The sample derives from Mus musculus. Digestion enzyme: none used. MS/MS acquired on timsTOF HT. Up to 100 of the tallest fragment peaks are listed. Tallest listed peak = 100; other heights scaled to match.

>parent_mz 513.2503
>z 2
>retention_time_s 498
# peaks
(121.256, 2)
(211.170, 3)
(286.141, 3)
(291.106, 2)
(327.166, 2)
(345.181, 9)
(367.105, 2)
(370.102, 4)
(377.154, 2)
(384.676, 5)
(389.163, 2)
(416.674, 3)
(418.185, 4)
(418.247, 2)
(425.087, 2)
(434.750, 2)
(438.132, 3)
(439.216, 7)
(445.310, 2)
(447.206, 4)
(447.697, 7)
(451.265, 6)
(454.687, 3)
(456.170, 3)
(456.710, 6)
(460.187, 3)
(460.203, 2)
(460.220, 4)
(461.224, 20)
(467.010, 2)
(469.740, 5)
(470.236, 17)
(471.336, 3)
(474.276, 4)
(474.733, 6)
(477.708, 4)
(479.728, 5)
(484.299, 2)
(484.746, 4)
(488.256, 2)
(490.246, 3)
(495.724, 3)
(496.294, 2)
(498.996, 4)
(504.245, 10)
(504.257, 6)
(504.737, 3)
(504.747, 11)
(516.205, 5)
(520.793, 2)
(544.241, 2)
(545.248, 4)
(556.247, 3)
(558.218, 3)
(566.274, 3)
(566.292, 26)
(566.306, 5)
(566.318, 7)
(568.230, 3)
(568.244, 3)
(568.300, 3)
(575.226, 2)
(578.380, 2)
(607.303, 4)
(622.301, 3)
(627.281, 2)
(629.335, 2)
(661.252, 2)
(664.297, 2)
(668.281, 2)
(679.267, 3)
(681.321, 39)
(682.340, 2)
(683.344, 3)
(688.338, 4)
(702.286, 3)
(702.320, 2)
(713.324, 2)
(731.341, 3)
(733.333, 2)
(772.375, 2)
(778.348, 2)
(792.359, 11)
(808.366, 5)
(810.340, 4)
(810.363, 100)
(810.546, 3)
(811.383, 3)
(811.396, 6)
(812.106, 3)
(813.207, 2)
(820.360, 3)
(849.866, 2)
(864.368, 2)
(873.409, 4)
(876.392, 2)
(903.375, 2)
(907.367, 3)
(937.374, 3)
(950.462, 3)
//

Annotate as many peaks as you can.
{"y3 +RYL": 451.265, "y4 +D": 566.292, "y5 +D": 681.321, "y6 +E": 810.363, "y7²⁺ +K": 469.740, "b3 +SKE": 345.181, "b4 +D": 460.203, "b5 +D": 575.226, "b6 +R": 731.341, "b7²⁺ +Y": 447.697, "y5-NH3": 664.297, "y6-H2O": 792.359, "y7-NH3²⁺": 461.224, "b3-H2O": 327.166, "b6-H2O": 713.324, "b7-H2O": 876.392, "precursor-H2O²⁺": 504.245, "precursor-NH3²⁺": 504.737, "int(EDDR)": 516.205, "precursor-H2O²⁺+i": 504.747}

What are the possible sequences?
* SKEDDRYL 0.99

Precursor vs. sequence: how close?
With a calculated m/z of 513.2485, the error comes to +3.4 ppm.

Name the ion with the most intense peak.
Ion: y6. m/z: 810.363. Corresponds to the last 6 residues (EDDRYL), charge 1+.